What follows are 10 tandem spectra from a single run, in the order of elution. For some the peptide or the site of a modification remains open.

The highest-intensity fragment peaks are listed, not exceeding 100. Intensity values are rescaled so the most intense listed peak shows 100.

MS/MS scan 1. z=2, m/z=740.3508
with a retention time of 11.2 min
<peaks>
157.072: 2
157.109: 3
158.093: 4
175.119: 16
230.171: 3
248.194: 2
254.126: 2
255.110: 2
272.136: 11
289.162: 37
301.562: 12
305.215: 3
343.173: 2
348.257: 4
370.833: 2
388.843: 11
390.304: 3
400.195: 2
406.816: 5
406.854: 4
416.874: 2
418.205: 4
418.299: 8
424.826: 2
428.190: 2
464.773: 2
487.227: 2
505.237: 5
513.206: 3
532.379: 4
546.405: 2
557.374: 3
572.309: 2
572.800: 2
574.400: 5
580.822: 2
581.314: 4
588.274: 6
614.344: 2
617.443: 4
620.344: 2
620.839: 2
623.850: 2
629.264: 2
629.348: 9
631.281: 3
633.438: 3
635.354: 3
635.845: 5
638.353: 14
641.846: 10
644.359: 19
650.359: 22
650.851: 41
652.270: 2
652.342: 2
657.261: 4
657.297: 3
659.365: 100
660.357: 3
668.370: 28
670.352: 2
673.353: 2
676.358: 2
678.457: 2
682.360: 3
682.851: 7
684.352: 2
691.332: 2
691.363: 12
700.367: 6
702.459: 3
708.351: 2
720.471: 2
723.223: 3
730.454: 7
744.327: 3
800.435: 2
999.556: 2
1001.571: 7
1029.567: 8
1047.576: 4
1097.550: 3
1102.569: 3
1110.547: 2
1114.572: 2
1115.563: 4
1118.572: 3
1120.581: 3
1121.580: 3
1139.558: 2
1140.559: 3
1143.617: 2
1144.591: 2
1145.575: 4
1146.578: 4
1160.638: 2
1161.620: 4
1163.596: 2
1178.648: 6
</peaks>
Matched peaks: 157.11 [y1-H2O], 158.09 [y1-NH3], 175.12 [y1], 272.14 [y2-NH3], 289.16 [y2], 305.22 [tag ion], 390.30 [a1], 400.20 [y3-H2O], 418.21 [y3], 418.30 [b1], 487.23 [y4-H2O], 505.24 [y4], 546.41 [a2], 557.37 [b2-NH3], 574.40 [b2], 588.27 [y5-CH4SO], 633.44 [a3], 652.27 [y5], 691.36 [prec-H3PO4++], 708.35 [prec-CH4SO++], 730.45 [b4-H3PO4]
Matches: {"(tmtpro)-LRSS(ph)M(ox)SENR": "55%", "(tmtpro)-LRS(ph)SM(ox)SENR": "45%"}
Positional isomers that this scan does not fully resolve.

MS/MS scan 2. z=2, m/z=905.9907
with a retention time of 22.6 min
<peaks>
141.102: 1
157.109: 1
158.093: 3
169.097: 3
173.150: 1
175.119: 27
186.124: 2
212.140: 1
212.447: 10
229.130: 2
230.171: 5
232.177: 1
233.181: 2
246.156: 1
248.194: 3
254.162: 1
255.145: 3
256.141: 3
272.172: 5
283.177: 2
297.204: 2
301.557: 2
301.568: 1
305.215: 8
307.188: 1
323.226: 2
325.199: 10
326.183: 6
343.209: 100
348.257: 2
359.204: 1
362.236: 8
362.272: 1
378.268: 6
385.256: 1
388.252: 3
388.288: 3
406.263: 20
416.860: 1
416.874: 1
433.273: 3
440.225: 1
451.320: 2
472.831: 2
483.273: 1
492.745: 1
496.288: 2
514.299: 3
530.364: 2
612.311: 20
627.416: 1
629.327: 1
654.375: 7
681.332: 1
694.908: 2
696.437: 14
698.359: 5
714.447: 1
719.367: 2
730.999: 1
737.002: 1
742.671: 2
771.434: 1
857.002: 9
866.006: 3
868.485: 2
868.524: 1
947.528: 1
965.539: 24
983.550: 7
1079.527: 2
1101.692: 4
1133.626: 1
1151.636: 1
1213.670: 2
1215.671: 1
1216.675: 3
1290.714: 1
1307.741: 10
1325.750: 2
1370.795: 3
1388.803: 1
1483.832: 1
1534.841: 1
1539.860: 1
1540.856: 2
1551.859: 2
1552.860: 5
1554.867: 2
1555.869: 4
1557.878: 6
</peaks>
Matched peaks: 141.10 [int PA-CO], 157.11 [y1-H2O], 158.09 [y1-NH3], 169.10 [int PA], 175.12 [y1], 229.13 [y2-NH3], 246.16 [y2], 305.22 [tag ion], 325.20 [y3-H2O], 326.18 [y3-NH3], 343.21 [y3], 378.27 [a1], 406.26 [b1], 440.23 [y4-H2O], 530.36 [int PK(tmtpro)], 612.31 [y6], 627.42 [int PPK(tmtpro)], 654.38 [y10-H3PO4++], 681.33 [y7-H3PO4], 857.00 [prec-H3PO4++], 1101.69 [b5-H3PO4], 1307.74 [y10-H3PO4], 1370.80 [b8-H3PO4]
Matches: {"(tmtpro)-TPPK(tmtpro)S(ph)PGDPAR": "99%"}
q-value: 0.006

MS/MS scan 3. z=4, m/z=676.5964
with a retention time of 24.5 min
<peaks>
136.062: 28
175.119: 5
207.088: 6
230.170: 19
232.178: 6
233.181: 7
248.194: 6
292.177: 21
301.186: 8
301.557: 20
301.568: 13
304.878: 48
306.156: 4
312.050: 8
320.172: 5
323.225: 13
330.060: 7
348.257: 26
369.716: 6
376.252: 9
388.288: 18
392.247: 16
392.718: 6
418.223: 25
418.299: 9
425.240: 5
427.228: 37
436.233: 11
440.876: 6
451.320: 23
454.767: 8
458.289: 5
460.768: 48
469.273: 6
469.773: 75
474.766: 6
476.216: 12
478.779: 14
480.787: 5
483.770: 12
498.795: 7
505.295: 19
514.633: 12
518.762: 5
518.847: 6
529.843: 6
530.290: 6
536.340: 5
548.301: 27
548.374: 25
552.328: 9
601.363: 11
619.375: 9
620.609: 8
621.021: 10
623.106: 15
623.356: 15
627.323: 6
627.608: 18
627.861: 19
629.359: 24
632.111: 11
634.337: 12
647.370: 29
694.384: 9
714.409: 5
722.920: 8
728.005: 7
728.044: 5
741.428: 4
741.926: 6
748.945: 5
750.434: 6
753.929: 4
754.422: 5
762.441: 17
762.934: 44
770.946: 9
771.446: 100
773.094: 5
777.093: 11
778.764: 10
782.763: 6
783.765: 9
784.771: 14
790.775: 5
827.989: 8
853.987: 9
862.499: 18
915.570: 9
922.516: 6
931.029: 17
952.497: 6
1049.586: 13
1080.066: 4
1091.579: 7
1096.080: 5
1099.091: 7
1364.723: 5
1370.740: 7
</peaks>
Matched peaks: 392.25 [b1], 392.72 [b5-H3PO4++], 451.32 [y1], 458.29 [y5++], 476.22 [b6-H3PO4++], 514.63 [y11+++], 536.34 [y6++], 548.30 [b3-H3PO4], 548.37 [y2], 552.33 [y12+++], 627.32 [int PSTANR], 647.37 [b4-H3PO4], 714.41 [y10-NH3++], 722.92 [y10++], 762.44 [y11-H2O++], 762.93 [y11-NH3++], 771.45 [y11++], 827.99 [y12++], 862.50 [y13-H3PO4++], 915.57 [y5], 931.03 [y14-H3PO4++]
Matches: {"(tmtpro)-SSS(ph)VHS(ph)IPSTANRPNRPK(tmtpro)": "50%", "(tmtpro)-SS(ph)SVHS(ph)IPSTANRPNRPK(tmtpro)": "45%"}
Positional isomers that this scan does not fully resolve.

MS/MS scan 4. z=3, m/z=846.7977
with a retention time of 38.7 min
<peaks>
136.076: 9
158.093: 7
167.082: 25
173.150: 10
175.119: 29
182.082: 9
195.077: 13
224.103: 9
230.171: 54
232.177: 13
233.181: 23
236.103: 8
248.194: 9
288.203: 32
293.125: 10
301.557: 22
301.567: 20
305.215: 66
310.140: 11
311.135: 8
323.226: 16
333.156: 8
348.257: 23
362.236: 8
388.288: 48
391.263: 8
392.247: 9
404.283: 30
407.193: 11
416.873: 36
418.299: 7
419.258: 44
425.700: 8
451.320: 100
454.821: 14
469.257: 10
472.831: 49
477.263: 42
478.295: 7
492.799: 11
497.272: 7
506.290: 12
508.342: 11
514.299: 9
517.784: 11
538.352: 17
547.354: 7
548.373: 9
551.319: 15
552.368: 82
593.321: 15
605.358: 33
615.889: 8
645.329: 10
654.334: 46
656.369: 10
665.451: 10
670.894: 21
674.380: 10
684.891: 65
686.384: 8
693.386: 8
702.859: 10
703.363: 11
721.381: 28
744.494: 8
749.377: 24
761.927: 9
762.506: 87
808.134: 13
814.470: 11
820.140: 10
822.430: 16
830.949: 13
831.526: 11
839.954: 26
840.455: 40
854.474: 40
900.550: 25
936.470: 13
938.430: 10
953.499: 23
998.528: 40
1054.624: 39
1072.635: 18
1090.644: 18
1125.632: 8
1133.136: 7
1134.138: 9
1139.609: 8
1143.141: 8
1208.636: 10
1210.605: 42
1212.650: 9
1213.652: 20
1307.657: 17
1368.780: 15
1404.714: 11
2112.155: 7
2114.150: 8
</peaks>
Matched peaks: 305.22 [tag ion], 391.26 [a1], 419.26 [b1], 451.32 [y1], 478.30 [a2], 506.29 [b2], 547.35 [int GGK(tmtpro)], 552.37 [y2], 593.32 [b3], 665.45 [y3], 684.89 [b8++], 693.39 [a4], 721.38 [b4], 744.49 [y4-H2O], 761.93 [b10++], 762.51 [y4], 822.43 [b5], 831.53 [y5-H3PO4], 839.95 [b12-H3PO4++], 840.46 [b12-H3PO4++ 13C], 936.47 [b7], 998.53 [y6-H2O], 1072.64 [y8-H3PO4], 1368.78 [b8]
Matches: {"(tmtpro)-NSSQTGGK(tmtpro)PGSS(ph)PITK(tmtpro)": "90%", "(tmtpro)-NSSQTGGK(tmtpro)PGS(ph)SPITK(tmtpro)": "5%"}
Positional isomers that this scan does not fully resolve.
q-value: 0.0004

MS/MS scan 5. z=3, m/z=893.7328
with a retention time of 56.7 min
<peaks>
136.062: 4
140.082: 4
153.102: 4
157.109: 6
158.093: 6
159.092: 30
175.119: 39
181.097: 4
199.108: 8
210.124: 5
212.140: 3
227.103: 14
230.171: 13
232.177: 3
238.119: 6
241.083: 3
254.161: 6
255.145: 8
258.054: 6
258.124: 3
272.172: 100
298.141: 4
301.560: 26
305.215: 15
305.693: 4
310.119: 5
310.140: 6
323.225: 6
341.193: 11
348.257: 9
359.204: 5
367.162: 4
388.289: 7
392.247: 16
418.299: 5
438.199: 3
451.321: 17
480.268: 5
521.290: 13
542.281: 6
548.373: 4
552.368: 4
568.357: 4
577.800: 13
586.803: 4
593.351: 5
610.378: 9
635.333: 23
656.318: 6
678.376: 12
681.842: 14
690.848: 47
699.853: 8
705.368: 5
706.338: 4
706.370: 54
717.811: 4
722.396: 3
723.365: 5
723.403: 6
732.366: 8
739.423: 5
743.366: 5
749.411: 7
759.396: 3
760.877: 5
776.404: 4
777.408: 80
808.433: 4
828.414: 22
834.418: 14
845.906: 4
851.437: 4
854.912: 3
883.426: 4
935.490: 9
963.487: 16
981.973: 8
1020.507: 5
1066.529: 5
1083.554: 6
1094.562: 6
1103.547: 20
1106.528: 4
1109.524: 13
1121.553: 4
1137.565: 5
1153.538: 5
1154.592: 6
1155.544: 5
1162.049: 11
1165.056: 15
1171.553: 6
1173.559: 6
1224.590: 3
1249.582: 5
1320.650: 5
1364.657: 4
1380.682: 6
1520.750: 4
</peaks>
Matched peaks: 157.11 [y1-H2O], 158.09 [y1-NH3], 159.09 [imm W], 175.12 [y1], 199.11 [int PE-CO], 227.10 [int PE], 254.16 [y2-H2O], 255.15 [y2-NH3], 258.12 [int AW], 272.17 [y2], 298.14 [y4++], 305.22 [tag ion], 305.69 [y5-H3PO4++], 341.19 [y3-H3PO4], 392.25 [b1], 521.29 [b2], 542.28 [y9-H3PO4++], 577.80 [y10-H3PO4++], 610.38 [y5-H3PO4], 635.33 [b4], 678.38 [a5], 690.85 [y12-H3PO4++], 706.37 [b5], 739.42 [y6-H3PO4], 749.41 [a6], 759.40 [b6-H2O], 777.41 [b6], 935.49 [a7], 963.49 [b7], 1020.51 [b8], 1083.55 [y9-H3PO4], 1103.55 [b9-H3PO4], 1154.59 [y10-H3PO4], 1380.68 [y12-H3PO4]
Matches: {"(tmtpro)-SEGGAAWGT(ph)PEASQEELRS(ph)PR": "99%"}

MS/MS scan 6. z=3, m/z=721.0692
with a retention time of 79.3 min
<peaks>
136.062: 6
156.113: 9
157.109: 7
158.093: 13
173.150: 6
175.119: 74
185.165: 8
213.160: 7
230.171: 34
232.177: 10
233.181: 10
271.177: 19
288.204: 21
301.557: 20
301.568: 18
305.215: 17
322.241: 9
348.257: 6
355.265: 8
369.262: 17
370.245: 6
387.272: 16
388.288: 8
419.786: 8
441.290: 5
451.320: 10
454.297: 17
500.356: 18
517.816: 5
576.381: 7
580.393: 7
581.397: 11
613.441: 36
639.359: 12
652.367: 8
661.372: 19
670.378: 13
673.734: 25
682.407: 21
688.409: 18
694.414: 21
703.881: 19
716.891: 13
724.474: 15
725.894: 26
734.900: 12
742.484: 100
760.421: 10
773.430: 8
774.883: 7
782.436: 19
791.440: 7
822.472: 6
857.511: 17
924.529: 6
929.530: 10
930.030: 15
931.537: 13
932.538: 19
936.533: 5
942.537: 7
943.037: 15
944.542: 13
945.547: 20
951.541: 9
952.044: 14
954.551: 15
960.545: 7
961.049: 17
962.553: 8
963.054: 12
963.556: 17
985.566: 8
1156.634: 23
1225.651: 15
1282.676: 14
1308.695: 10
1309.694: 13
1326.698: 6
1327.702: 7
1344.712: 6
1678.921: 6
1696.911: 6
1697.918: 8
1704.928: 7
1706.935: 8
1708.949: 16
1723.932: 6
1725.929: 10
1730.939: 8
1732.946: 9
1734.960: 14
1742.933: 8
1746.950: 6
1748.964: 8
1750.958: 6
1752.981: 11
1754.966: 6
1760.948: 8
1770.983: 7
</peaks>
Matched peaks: 157.11 [y1-H2O], 158.09 [y1-NH3], 175.12 [y1], 271.18 [y2-NH3], 288.20 [y2], 305.22 [tag ion], 369.26 [b1++], 370.25 [y3-NH3], 387.27 [y3], 419.79 [b2++], 454.30 [b3-H3PO4++], 500.36 [y4], 613.44 [y5], 661.37 [b7-H3PO4++], 688.41 [prec-H3PO4+++], 724.47 [y6-H2O], 725.89 [b8-H3PO4++], 742.48 [y6], 774.88 [b8++], 782.44 [b9-H3PO4++], 857.51 [y7], 985.57 [y8], 1156.63 [y10], 1225.65 [y11-H3PO4], 1326.70 [y12-H3PO4], 1327.70 [y12-H3PO4 13C]
Matches: {"(tmtpro)-K(tmtpro)TS(ph)GNQDEILVIR": "99%"}

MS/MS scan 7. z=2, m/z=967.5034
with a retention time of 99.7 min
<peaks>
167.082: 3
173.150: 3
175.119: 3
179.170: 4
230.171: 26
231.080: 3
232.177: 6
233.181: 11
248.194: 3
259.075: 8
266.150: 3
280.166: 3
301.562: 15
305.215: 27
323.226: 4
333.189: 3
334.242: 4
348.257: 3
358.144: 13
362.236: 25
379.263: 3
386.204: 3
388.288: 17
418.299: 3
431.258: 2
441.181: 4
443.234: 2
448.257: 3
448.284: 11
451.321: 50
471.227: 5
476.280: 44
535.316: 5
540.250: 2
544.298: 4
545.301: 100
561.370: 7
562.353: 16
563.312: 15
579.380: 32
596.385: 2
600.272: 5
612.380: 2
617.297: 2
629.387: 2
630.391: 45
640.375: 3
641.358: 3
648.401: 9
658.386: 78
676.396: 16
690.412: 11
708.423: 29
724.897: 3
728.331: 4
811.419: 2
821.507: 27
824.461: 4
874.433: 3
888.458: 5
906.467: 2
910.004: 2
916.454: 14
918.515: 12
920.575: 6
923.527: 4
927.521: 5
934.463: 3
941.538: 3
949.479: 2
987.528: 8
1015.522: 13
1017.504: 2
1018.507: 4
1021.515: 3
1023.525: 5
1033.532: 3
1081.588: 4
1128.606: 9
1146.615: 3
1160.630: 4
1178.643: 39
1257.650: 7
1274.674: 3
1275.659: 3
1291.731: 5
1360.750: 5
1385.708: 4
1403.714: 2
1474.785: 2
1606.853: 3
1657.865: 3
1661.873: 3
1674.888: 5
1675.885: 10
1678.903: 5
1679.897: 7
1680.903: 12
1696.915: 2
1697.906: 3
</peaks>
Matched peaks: 231.08 [int PC[+58.0055]-CO], 259.08 [int PC[+58.0055]], 305.22 [tag ion], 334.24 [a1], 358.14 [int PC[+58.0055]V], 362.24 [b1], 448.28 [a2], 451.32 [y1], 471.23 [int LPC[+58.0055]V], 476.28 [b2], 545.30 [b3-H3PO4], 561.37 [y2-H2O], 562.35 [y2-NH3], 579.38 [y2], 600.27 [int PC[+58.0055]VLE], 658.39 [b4-H3PO4], 690.41 [y3-H2O], 708.42 [y3], 728.33 [int PC[+58.0055]VLEQ], 821.51 [y4], 916.45 [b6-H3PO4], 918.52 [prec-H3PO4++], 920.58 [y5], 1015.52 [b7-H3PO4], 1081.59 [y6], 1128.61 [b8-H3PO4], 1160.63 [y7-H2O], 1178.64 [y7], 1257.65 [b9-H3PO4], 1291.73 [y8], 1360.75 [y9-H3PO4], 1385.71 [b10-H3PO4], 1474.79 [y10-H3PO4]
Matches: {"[+304.2071]-GNS[+79.9663]LPC[+58.0055]VLEQK[+304.2071]": "90%"}

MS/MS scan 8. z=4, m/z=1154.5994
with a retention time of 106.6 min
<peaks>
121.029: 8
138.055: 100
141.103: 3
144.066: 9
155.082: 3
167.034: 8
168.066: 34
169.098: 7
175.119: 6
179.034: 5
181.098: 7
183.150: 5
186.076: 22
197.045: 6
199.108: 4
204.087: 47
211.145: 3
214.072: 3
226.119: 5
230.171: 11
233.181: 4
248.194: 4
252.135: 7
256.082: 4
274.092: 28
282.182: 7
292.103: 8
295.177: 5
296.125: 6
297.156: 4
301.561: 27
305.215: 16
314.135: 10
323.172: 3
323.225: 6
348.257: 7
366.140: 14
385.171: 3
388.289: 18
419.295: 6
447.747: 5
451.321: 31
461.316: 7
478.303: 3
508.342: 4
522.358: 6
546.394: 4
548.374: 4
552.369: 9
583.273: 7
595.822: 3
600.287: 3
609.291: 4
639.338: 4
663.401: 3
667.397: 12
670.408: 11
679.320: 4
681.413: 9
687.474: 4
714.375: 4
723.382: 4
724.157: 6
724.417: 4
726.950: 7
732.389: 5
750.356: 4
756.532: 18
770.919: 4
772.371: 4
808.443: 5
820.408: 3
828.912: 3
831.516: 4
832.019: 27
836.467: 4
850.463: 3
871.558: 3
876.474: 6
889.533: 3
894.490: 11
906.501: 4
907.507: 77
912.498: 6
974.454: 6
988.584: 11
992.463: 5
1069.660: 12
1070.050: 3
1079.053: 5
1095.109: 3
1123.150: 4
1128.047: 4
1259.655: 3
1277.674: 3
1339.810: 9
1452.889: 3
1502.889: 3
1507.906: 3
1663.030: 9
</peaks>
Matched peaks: 282.18 [int PAL], 296.13 [int PTD-H2O], 297.16 [int PQA], 305.22 [tag ion], 314.14 [int PTD], 385.17 [int APTD], 451.32 [y1], 461.32 [b1], 552.37 [y2], 583.27 [int PTAPTD], 609.29 [b8-H2O++], 663.40 [y3-H2O], 667.40 [b3-H2O], 670.41 [y6++], 681.41 [y3], 724.42 [b4-H2O], 726.95 [y7++], 756.53 [int PILK(tmtpro)], 772.37 [b12-H3PO4++], 828.91 [b13-H3PO4++], 832.02 [y9++], 889.53 [y10++], 907.51 [y5], 912.50 [b6-H3PO4], 988.58 [y12++], 992.46 [b6-H2O], 1123.15 [y15++], 1339.81 [y6], 1452.89 [y7], 1663.03 [y9]
Matches: {"(tmtpro)-RHSGTS(ph)PQAS(ph)PALLTEEGSPTAPTDPILK(tmtpro)PEETK(tmtpro)": "25%", "(tmtpro)-RHS(ph)GTS(ph)PQASPALLTEEGSPTAPTDPILK(tmtpro)PEETK(tmtpro)": "20%", "(tmtpro)-RHS(ph)GTSPQAS(ph)PALLTEEGSPTAPTDPILK(tmtpro)PEETK(tmtpro)": "20%", "(tmtpro)-RHSGTS(ph)PQASPALLTEEGS(ph)PTAPTDPILK(tmtpro)PEETK(tmtpro)": "5%", "none of these": "30%"}
Positional isomers that this scan does not fully resolve.

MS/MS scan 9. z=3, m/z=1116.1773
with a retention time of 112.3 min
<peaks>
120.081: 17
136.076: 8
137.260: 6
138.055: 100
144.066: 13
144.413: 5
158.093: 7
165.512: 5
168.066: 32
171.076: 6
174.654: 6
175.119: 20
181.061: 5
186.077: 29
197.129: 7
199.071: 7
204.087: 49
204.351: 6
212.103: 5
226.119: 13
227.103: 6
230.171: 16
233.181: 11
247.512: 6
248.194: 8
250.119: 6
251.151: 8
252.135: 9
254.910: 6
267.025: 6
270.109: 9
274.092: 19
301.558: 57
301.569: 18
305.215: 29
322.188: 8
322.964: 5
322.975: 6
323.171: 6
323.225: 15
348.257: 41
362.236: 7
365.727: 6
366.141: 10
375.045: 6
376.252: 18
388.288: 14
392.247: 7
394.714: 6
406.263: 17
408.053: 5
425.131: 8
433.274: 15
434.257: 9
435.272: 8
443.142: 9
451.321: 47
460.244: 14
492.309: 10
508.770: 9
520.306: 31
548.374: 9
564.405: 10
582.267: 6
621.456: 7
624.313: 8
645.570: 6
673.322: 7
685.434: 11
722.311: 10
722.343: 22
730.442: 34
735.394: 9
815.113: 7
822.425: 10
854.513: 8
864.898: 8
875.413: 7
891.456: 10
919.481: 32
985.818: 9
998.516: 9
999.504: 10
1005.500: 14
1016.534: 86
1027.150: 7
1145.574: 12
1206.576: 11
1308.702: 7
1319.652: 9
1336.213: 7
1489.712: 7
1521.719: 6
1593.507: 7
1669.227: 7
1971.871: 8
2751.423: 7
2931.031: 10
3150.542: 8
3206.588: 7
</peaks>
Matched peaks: 120.08 [imm F], 136.08 [imm Y], 158.09 [y1-NH3], 175.12 [y1], 305.22 [tag ion], 322.19 [y2], 348.26 [a1], 376.25 [b1], 433.27 [b2], 435.27 [y3], 460.24 [y7++], 492.31 [a3], 508.77 [y8++], 520.31 [b3], 582.27 [int PPSYH], 730.44 [b5], 735.39 [y5], 822.43 [y6], 891.46 [b6], 919.48 [y7], 998.52 [y8-H2O], 999.50 [y8-NH3], 1005.50 [b7], 1016.53 [y8], 1145.57 [y9], 1206.58 [b9], 1319.65 [b10]
Matches: {"[+304.2071]-AGSPLC[+58.0055]NSNLQDS[+79.9663]EEDVEPPSYHLFR": "90%"}

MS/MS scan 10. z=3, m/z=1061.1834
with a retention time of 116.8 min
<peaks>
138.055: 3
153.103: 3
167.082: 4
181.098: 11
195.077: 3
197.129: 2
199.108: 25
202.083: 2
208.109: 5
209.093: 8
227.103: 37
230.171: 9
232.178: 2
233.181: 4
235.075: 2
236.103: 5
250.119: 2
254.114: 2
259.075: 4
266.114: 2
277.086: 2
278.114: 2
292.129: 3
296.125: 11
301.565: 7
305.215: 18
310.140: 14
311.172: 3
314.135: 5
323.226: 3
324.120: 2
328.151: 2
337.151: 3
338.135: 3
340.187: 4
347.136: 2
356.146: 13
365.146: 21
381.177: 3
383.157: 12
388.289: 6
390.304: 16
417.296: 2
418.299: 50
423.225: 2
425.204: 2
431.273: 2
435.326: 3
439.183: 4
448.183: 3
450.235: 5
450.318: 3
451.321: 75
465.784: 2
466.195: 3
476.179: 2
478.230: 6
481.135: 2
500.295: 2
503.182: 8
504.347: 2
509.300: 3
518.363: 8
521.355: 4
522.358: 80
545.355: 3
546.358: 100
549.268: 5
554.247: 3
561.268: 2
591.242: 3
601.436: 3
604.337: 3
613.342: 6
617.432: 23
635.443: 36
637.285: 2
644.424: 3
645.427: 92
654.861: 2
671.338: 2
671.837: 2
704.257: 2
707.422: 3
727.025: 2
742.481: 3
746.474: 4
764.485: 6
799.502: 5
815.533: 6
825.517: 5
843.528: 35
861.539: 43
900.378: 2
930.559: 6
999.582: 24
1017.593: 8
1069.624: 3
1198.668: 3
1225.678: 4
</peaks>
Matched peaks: 181.10 [int PT-H2O], 197.13 [int VP], 199.11 [int PT], 202.08 [int SN], 209.09 [int PE-H2O], 227.10 [int PE], 235.08 [int M(ox)S], 259.08 [int EM(ox)-H2O], 277.09 [int EM(ox)], 296.13 [int PES-H2O], 305.22 [tag ion], 310.14 [int TPE-H2O], 314.14 [int PES], 328.15 [int TPE], 338.14 [int PEE-H2O], 340.19 [int PEL], 356.15 [int PEE], 390.30 [a1], 418.30 [b1], 425.20 [int PTPE], 431.27 [y5++], 451.32 [y1], 465.78 [y6-H3PO4++], 481.14 [int PESS(ph)], 503.18 [int PEEM(ox)], 504.35 [y2-H2O], 509.30 [y7-H3PO4++], 518.36 [a2], 522.36 [y2], 546.36 [b2], 554.25 [int PTPEE], 617.43 [a3], 635.44 [y3], 645.43 [b3], 671.34 [y9++], 671.84 [y9++ 13C], 704.26 [int PEEM(ox)SN], 742.48 [b4], 746.47 [y4-H2O], 764.49 [y4], 815.53 [a5], 825.52 [b5-H2O], 843.53 [b5], 861.54 [y5], 930.56 [y6-H3PO4], 1017.59 [y7-H3PO4], 1069.62 [b7], 1198.67 [b8]
Matches: {"(tmtpro)-LQVPTPEEM(ox)SNLT(ph)PESS(ph)PELAK(tmtpro)": "80%", "(tmtpro)-LQVPTPEEM(ox)S(ph)NLTPESS(ph)PELAK(tmtpro)": "20%"}
Positional isomers that this scan does not fully resolve.

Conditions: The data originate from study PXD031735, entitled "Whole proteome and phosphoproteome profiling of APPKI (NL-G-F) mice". Organism of origin: Mus musculus. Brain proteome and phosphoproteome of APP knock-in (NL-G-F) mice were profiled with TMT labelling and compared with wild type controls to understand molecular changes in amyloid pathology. Brains lysed, digested, labeled with 16 TMT tags and pooled; basic pH RP fractionation, 95% phosphopeptide enrichment and 5% whole proteome; nano-LC 2.5 h (proteome) or 4 h (phospho) gradient on Q Exactive HF. Experimental condition: material: brain. enzyme=trypsin. The spectra come from Q Exactive HF, and fragmentation was by HCD.